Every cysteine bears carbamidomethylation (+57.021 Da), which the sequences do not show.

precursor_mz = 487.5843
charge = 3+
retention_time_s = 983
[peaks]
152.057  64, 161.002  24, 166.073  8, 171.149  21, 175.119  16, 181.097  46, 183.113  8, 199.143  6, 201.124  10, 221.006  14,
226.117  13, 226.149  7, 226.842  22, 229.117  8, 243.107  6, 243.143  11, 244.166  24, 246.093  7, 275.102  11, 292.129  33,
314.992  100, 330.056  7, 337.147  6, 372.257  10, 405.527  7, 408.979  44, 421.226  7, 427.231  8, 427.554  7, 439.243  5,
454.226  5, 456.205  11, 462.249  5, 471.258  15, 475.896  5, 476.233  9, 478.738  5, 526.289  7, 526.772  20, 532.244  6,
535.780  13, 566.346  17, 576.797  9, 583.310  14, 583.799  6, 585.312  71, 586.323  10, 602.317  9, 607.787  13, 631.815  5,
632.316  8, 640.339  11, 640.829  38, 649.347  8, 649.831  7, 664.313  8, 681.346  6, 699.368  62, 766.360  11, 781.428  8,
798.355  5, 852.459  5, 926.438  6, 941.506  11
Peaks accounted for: {"244.166": "y2", "275.102": "b2-NH3", "292.129": "b2", "372.257": "y3", "462.249": "y8-H2O++", "471.258": "y8++", "526.772": "y9-H2O++", "535.780": "y9++", "576.797": "y10-NH3++", "585.312": "y10++", "602.317": "y5", "640.339": "y11-H2O++", "640.829": "y11-NH3++", "649.347": "y11++", "681.346": "y6-H2O", "699.368": "y6", "941.506": "y8"}
Putative IDs:
1) YQVENKPDDKPK	0.99
Precursor mass error: +0.2 ppm
Bond coverage: 8 of 11
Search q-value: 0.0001
Organism: Escherichia coli
Neutral mass: 1459.731 Da

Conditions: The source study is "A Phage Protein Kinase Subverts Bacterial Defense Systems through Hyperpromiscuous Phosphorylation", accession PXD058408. This one is from Escherichia coli. The sample: material: cells. Digestion enzyme: trypsin. Note that fragmentation was by HCD.